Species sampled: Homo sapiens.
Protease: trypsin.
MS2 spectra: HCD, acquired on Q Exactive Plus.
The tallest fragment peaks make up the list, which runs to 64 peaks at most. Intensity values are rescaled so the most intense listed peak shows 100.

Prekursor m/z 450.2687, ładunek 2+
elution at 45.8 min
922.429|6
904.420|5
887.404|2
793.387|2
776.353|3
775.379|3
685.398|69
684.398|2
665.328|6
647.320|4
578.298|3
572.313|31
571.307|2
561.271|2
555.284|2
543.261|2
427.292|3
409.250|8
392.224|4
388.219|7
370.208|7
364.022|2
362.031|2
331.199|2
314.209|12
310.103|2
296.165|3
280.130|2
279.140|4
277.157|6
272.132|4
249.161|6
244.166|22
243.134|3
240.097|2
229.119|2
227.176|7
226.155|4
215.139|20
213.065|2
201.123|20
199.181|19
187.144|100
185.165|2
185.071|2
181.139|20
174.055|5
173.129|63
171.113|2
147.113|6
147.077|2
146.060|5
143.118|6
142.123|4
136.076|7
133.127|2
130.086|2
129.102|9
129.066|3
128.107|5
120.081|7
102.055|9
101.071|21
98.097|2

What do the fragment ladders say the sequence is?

Precursor m/z 450.2687 at 2+ works out to 898.523 Da neutral mass.

y series, read from the C-terminus, beginning at water plus a proton (19.018):
y1 181.139: +162.121 = R(+6.02)
y2 296.165: +115.026 = D
y3 409.250: +113.085 = L/I
y4 572.313: +163.063 = Y
y5 685.398: +113.085 = L/I
Spacing between the final y ion and MH+: 214.13 = a gap that may be L/I + T (this step gives no order)

Reading, N- to C-terminus: <gap 214.13>LYLDR(+6) (unresolved stretches are given as masses). Mass does not tell L from I, so L stands for either.

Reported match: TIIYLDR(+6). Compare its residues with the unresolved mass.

TI weighs 214.132, for the gap of 214.13.
The peptide's calculated mass is 898.522 Da.

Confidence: 0.99
Peak assignments: y1 (181.139), y2 (296.165), y3 (409.250), y4 (572.313), y5 (685.398), b2 (215.139), y2-NH3 (279.140), y3-NH3 (392.224), y4-NH3 (555.284), a2 (187.144), internal II-CO (199.181), internal LD-CO (201.123), internal II (227.176), internal LD (229.119), internal IY-CO (249.161), internal IY (277.157), imm(Y) (136.076)